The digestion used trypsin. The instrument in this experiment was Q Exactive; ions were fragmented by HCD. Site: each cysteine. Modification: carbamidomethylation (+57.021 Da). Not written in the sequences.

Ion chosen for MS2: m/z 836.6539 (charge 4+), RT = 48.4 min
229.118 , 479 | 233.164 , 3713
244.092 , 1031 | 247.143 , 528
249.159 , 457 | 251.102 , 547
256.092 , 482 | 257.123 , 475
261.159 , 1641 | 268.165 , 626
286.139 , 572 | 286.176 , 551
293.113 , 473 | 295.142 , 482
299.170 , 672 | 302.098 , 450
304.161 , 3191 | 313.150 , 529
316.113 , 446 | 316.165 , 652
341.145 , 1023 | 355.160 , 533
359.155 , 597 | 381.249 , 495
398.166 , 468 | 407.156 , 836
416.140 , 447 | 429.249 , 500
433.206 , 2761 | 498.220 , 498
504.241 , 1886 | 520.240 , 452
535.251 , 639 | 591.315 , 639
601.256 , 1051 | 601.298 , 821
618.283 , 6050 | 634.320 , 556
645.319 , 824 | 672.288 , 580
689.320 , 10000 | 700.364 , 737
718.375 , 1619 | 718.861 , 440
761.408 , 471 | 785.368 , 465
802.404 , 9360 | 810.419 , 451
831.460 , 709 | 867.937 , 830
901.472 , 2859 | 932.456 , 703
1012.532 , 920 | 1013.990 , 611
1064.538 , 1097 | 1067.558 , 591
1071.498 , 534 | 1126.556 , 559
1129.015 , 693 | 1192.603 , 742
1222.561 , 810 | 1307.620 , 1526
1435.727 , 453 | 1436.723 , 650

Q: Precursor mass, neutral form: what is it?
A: Applying (m/z − 1.00728) × 4 yields 3342.586 Da.

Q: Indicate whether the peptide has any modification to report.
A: No.

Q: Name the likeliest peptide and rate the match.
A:
1. FLGDSVVLANADDYEDALKDQYVIANAEER	very strong

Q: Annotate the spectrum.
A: y2+ at 304.16, y4+ at 504.24, y5+ at 618.28, y6+ at 689.32, y7+ at 802.40, y8+ at 901.47, y9+ at 1064.54, y10+ at 1192.60, y11+ at 1307.62, y12+ at 1435.73, y14++ at 810.42, y15++ at 867.94, y16++ at 932.46, y17++ at 1013.99, y18++ at 1071.50, y19++ at 1129.02, b2+ at 261.16, b4+ at 433.21, b5+ at 520.24, b7+ at 718.38, b8+ at 831.46, y5-NH3+ at 601.26, y6-NH3+ at 672.29, b6-H2O+ at 601.30, b7-H2O+ at 700.36, a2+ at 233.16, int(DQ) at 244.09, int(ANA) at 257.12, int(SVV-H2O) at 268.17, int(LGD) at 286.14, int(SVV) at 286.18, int(YE) at 293.11, int(LAN) at 299.17, int(ADD) at 302.10, int(EDA) at 316.11, int(GDSV) at 359.16, int(DQY) at 407.16, int(NADD) at 416.14, int(KDQY) at 535.25, y12+ iso1 at 1436.72

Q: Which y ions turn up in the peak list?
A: y2, y4, y5, y6, y7, y8, y9, y10, y11, y12, y14, y15, y16, y17, y18 and y19.

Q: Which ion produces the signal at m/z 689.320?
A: What appears at m/z 689.320 is y6+, namely the last 6 residues (ANAEER), charge 1+.

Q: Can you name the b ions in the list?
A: b2, b4, b5, b7 and b8.

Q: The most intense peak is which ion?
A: Ion y6+ is the peak at m/z 689.320: the last 6 residues (ANAEER), charge 1+.